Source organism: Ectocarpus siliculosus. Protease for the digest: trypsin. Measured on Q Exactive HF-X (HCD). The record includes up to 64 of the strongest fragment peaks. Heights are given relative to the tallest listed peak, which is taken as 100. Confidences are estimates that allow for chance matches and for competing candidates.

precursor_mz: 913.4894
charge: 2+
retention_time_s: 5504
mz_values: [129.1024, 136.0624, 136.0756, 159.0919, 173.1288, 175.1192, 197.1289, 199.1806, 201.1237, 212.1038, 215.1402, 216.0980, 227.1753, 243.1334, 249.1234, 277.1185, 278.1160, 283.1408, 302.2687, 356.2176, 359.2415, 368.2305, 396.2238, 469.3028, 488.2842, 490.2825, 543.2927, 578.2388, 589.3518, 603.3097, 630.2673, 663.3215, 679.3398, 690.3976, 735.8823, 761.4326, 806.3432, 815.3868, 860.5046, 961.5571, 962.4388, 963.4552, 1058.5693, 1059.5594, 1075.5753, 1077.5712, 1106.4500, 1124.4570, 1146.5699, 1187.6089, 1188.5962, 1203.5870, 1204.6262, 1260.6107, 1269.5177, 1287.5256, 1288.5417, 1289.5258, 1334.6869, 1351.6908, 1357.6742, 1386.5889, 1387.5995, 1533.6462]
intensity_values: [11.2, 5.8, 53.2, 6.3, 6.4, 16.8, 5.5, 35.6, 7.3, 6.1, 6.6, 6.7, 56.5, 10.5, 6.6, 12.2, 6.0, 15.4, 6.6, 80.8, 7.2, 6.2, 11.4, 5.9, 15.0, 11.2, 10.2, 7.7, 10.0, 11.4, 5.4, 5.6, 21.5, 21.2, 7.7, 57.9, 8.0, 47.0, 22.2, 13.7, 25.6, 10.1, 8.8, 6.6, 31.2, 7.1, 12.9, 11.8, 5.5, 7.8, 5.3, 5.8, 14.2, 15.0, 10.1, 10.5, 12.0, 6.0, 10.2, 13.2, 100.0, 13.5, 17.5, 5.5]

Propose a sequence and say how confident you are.
ILELPGGALFPDDLAER, probability 99%

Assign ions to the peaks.
175.1192 is y1, 488.2842 is y4, 603.3097 is y5, 815.3868 is y7, 1146.5699 is y10, 1203.5870 is y11, 1260.6107 is y12, 1357.6742 is y13, 679.3398 is y13++, 735.8823 is y14++, 227.1753 is b2, 356.2176 is b3, 469.3028 is b4, 199.1806 is a2, 212.1038 is internal-PGG, 215.1402 is internal-LE-CO, 243.1334 is internal-LE, 283.1408 is internal-PGGA, 396.2238 is internal-PGGAL, 543.2927 is internal-PGGALF